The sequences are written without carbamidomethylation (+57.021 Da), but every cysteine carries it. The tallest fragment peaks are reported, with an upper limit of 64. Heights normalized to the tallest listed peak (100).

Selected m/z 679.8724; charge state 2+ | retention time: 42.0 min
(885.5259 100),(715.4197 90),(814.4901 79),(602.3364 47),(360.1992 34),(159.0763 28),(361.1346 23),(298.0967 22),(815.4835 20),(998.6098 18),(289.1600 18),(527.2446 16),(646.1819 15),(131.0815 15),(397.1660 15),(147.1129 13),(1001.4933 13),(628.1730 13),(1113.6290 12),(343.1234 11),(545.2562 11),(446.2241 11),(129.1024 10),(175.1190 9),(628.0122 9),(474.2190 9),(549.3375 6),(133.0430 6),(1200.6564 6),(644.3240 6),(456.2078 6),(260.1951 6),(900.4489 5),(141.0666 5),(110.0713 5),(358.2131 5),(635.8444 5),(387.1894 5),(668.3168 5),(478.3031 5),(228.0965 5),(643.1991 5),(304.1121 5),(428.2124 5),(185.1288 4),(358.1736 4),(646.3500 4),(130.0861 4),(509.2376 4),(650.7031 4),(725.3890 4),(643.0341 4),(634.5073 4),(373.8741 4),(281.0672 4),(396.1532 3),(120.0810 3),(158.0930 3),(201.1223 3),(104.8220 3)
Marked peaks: 175.1190 y1 +R | 289.1600 y3 +GG | 360.1992 y4 +A | 602.3364 y5 +K[GG] | 715.4197 y6 +L | 358.2131 y6^2+ | 814.4901 y7 +V | 885.5259 y8 +A | 998.6098 y9 +L | 1113.6290 y10 +D | 159.0763 b2 +GT | 361.1346 b4 +SD | 474.2190 b5 +L | 545.2562 b6 +A | 644.3240 b7 +V | 158.0930 y1-NH3 | 141.0666 b2-H2O | 228.0965 b3-H2O | 343.1234 b4-H2O | 456.2078 b5-H2O | 527.2446 b6-H2O | 131.0815 a2 | 446.2241 a5 | 185.1288 internal-LA | 304.1121 internal-TSD | 387.1894 internal-SDLA
Peptide: GTSDLAVLK[GG]AGGR (confidence 99%)
Modifications: a diglycine remnant of ubiquitin on K9
Precursor error: -0.8 ppm
Explained intensity: 71%
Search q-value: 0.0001
Taxon: Mus musculus
Measured neutral mass: 1357.730 Da
Order not fixed by the main ion series: G1-T2

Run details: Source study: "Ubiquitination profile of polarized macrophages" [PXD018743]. Sample source (organism): Mus musculus. Experimental condition: material: macrophages; treatment: vehicle (PBS); extract: K-ε-GG ubiquitin remnant peptide enrichment. Digestion of the proteins employed trypsin. Fragmentation: HCD; instrument: Q Exactive.